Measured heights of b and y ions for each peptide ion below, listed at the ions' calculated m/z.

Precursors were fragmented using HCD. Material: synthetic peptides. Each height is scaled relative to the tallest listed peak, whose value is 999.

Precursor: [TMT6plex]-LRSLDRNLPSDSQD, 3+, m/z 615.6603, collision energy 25
<peaks>
* (134.045 125) "y1"
* (262.103 125) "y2"
* (349.135 208) "y3"
* (407.753 999) "b5^2+"
* (485.803 83) "b6^2+"
* (542.825 83) "b7^2+"
* (599.367 541) "b8^2+"
* (647.893 125) "b9^2+"
* (648.247 291) "y6"
* (748.923 541) "b11^2+"
* (761.331 83) "y7"
* (792.439 250) "b12^2+"
* (856.468 250) "b13^2+"
* (1031.475 250) "y9"
</peaks>

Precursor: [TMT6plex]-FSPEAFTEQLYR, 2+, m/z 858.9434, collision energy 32
<peaks>
* (175.119 509) "y1"
* (338.182 90) "y2"
* (377.239 969) "b1"
* (451.266 70) "y3"
* (464.271 999) "b2"
* (579.325 430) "y4"
* (627.312 30) "y10^2+"
* (670.828 20) "y11^2+"
* (690.366 390) "b4"
* (708.367 60) "y5"
* (761.403 320) "b5"
* (809.415 120) "y6"
* (908.472 290) "b6"
* (956.484 120) "y7"
* (1009.519 130) "b7"
* (1027.521 280) "y8"
* (1138.562 260) "b8"
* (1156.563 70) "y9"
* (1253.616 739) "y10"
* (1266.620 190) "b9"
* (1340.648 579) "y11"
* (1379.704 120) "b10"
* (1542.768 100) "b11"
</peaks>

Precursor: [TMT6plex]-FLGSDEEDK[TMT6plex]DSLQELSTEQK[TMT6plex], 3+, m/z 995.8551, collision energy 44
<peaks>
* (376.276 480) "y1"
* (377.239 999) "b1"
* (490.323 310) "b2"
* (504.334 320) "y2"
* (547.344 190) "b3"
* (633.377 150) "y3"
* (634.376 150) "b4"
* (734.425 110) "y4"
* (749.403 430) "b5"
* (797.904 150) "b10^2+"
* (821.457 170) "y5"
* (878.446 120) "b6"
* (932.525 60) "y12^2+"
* (934.541 70) "y6"
* (1007.488 90) "b7"
* (1063.583 50) "y7"
* (1122.515 190) "b8"
</peaks>

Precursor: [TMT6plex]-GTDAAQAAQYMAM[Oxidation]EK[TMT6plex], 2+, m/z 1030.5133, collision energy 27
<peaks>
* (376.276 375) "y1"
* (503.266 999) "b3"
* (505.318 125) "y2"
* (574.303 125) "b4"
* (645.341 250) "b5"
* (723.391 125) "y4"
* (773.399 375) "b6"
* (844.436 375) "b7"
* (854.431 125) "y5"
* (915.473 250) "b8"
* (1017.495 125) "y6"
* (1043.532 250) "b9"
* (1216.590 125) "y8"
* (1287.627 125) "y9"
* (1557.760 125) "y12"
</peaks>

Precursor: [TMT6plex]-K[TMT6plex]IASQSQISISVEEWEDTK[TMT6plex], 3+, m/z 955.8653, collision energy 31
<peaks>
* (350.760 25) "b2^2+"
* (376.276 202) "y1"
* (386.278 38) "b3^2+"
* (429.794 25) "b4^2+"
* (454.240 13) "y5^2+"
* (477.323 455) "y2"
* (493.824 89) "b5^2+"
* (537.340 139) "b6^2+"
* (592.350 468) "y3"
* (601.369 999) "b7^2+"
* (657.911 885) "b8^2+"
* (700.512 25) "b2"
* (701.427 999) "b9^2+"
* (721.393 455) "y4"
* (757.969 341) "b10^2+"
* (771.549 51) "b3"
* (801.485 544) "b11^2+"
* (851.019 76) "b12^2+"
* (858.581 38) "b4"
* (907.472 531) "y5"
* (915.540 354) "b13^2+"
* (980.062 379) "b14^2+"
* (986.640 76) "b5"
* (1036.515 379) "y6"
* (1073.101 63) "b15^2+"
* (1073.672 101) "b6"
* (1137.623 63) "b16^2+"
* (1165.557 607) "y7"
* (1195.136 63) "b17^2+"
* (1201.730 152) "b7"
* (1245.660 13) "b18^2+"
* (1264.626 215) "y8"
* (1314.815 114) "b8"
* (1351.658 569) "y9"
* (1401.847 76) "b9"
* (1464.742 101) "y10"
* (1514.931 38) "b10"
* (1551.774 215) "y11"
* (1601.963 25) "b11"
* (1664.858 51) "y12"
* (1830.074 13) "b13"
</peaks>

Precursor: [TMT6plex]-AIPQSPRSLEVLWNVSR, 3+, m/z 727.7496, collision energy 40
<peaks>
* (159.092 460) "imm. W"
* (175.119 759) "y1"
* (262.151 80) "y2"
* (301.207 669) "b1"
* (361.219 60) "y3"
* (414.291 999) "b2"
* (437.251 20) "y7^2+"
* (475.262 120) "y4"
* (490.298 60) "b7^2+"
* (511.344 20) "b3"
* (533.814 50) "b8^2+"
* (590.356 30) "b9^2+"
* (639.403 210) "b4"
* (654.877 410) "b10^2+"
* (661.342 210) "y5"
* (704.411 400) "b11^2+"
* (726.435 230) "b5"
* (728.407 759) "y12^2+"
* (760.954 410) "b12^2+"
* (771.923 110) "y13^2+"
* (774.426 230) "y6"
* (853.993 100) "b13^2+"
* (873.494 260) "y7"
* (884.479 360) "y15^2+"
* (911.015 160) "b14^2+"
* (941.021 100) "y16^2+"
* (1002.537 210) "y8"
* (1004.065 130) "b16^2+"
* (1115.621 130) "y9"
* (1202.653 270) "y10"
* (1520.900 30) "b12"
</peaks>

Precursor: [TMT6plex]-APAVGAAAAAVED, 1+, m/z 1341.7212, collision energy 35
<peaks>
* (301.207 999) "b1"
* (398.260 170) "b2"
* (469.297 679) "b3"
* (568.366 509) "b4"
* (625.387 470) "b5"
* (696.424 599) "b6"
* (767.461 689) "b7"
* (838.498 549) "b8"
* (909.536 390) "b9"
* (980.573 300) "b10"
* (1079.641 80) "b11"
* (1208.684 40) "b12"
</peaks>

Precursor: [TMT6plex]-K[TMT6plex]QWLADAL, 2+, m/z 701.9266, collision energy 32
<peaks>
* (203.139 10) "y2"
* (507.829 240) "b4^2+"
* (543.347 170) "b5^2+"
* (587.428 30) "b1"
* (600.861 999) "b6^2+"
* (636.379 210) "b7^2+"
* (715.487 20) "b2"
* (901.566 20) "b3"
* (1014.650 10) "b4"
</peaks>

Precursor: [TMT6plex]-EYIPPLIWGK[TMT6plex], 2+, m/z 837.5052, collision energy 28
<peaks>
* (359.213 120) "b1"
* (376.276 30) "y1"
* (433.297 90) "y2"
* (520.329 260) "y7^2+"
* (522.276 280) "b2"
* (619.377 120) "y3"
* (635.360 999) "b3"
* (732.461 50) "y4"
* (845.545 10) "y5"
* (942.597 90) "y6"
* (1039.650 889) "y7"
* (1055.634 40) "b7"
* (1152.734 50) "y8"
* (1241.713 20) "b8"
* (1298.735 10) "b9"
* (1315.798 40) "y9"
</peaks>